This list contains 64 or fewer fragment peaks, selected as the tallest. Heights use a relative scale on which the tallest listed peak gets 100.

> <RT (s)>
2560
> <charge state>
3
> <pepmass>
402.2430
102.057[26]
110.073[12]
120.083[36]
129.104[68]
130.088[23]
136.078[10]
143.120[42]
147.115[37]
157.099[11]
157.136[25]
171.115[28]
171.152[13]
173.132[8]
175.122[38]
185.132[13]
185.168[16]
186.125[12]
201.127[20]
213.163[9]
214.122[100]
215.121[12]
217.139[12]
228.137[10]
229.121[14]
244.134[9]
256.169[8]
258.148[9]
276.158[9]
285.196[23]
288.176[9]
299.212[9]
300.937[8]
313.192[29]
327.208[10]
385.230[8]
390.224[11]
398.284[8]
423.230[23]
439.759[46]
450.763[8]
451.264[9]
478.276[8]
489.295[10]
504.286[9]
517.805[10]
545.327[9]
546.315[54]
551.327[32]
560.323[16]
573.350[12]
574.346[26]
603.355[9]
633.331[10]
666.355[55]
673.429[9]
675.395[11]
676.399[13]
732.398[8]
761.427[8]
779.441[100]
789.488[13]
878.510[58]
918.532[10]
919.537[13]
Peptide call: IGGVVLDKFEK (firm)
PTMs: none
Theoretical neutral mass: 1203.6863 Da
Precursor mass error: +17.3 ppm
Explained intensity: 70%
Bonds covered: 10 of 10
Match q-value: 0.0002
Source protein: DNA ligase (ligA, A0A1D2LXL3)
Observed mass: 1203.707 Da
What each peak is: imm(E) (102.06), imm(F) (120.08), y(1)-H2O (129.10), y(1)-NH3 (130.09), a(2) (143.12), y(1) (147.12), int. GV (157.10), b(2) (171.12), int. VL-CO (185.17), int. LD-CO (201.13), int. VL (213.16), int. GGV (214.12), b(3) (228.14), int. LD (229.12), int. DK (244.13), int. GVV (256.17), y(2)-H2O (258.15), y(2) (276.16), a(4) (299.21), int. GGVV (313.19), b(4) (327.21), y(6) 2+ (390.22), y(3) (423.23), y(7) 2+ (439.76), y(8) 2+ (489.30), int. LDKF (504.29), y(9) 2+ (517.81), y(10) 2+ (546.32), y(4) (551.33), y(5) (666.36), y(6)-H2O (761.43), y(6) (779.44), y(7) (878.51)

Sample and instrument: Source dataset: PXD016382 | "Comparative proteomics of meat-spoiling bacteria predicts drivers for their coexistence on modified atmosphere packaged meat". Recorded for this sample: material: bacterial cells; medium: meat simulation medium; time: exponential growth phase. Digestion of the proteins employed trypsin. Precursors were fragmented using HCD; instrument: Q Exactive HF-X.